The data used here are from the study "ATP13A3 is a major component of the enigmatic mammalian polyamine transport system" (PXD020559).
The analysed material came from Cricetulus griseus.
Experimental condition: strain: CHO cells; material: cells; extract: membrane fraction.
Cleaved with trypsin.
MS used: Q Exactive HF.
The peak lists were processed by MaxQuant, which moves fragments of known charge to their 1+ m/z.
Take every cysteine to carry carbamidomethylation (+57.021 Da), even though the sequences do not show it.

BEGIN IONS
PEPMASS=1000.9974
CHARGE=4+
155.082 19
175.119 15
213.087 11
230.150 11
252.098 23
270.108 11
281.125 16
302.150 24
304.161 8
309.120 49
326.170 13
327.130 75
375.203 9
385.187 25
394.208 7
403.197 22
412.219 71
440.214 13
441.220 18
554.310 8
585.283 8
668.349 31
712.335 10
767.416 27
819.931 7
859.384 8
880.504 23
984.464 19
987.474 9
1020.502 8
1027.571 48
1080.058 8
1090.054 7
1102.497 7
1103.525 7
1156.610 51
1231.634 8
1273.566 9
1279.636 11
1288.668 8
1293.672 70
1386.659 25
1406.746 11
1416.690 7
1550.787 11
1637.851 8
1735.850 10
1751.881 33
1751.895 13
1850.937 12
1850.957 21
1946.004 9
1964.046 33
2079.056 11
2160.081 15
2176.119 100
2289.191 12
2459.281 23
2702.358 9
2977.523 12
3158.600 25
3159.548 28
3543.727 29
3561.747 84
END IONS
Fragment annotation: 155.082 (a2), 175.119 (y1), 213.087 (internal PD), 252.098 (b3-18), 270.108 (b3), 302.150 (internal PGF), 304.161 (y2), 309.120 (b4-18), 326.170 (y5-17^2), 327.130 (b4), 375.203 (y6-18^2), 403.197 (internal PGFT), 412.219 (a5), 440.214 (b5), 441.220 (y3), 554.310 (y4), 585.283 (internal PTEEK), 668.349 (y5), 767.416 (y6), 880.504 (y7), 1027.571 (y8), 1080.058 (y19-17^2), 1156.610 (y9), 1279.636 (y23-17^2), 1293.672 (y10), 1406.746 (y11), 1550.787 (y13), 1637.851 (y14), 1751.881 (y15), 1850.957 (y16), 1946.004 (y17-18), 1964.046 (y17), 2079.056 (y18), 2176.119 (y19), 2289.191 (y20), 3159.548 (y28), 3543.727 (b34-17), 3561.747 (y32)
Candidate: (pyro)-QASGIPGFTPTEEKDGNLPDIVNSGSLHEFLVNLHER - 99%
Modified residues: cyclisation to pyroglutamate on the N-terminus
Error: +0.1 ppm
Share of listed intensity explained: 77%
Cleavages seen: 23 of 36
Protein: Cytochrome P450 20A1 isoform X3 (LOC100768685, A0A9J7F765)
Location: 36-72
Organism: Cricetulus griseus
Residues whose order the peaks leave open: Q1-S3, P6-T9, P10-N17, G25-S26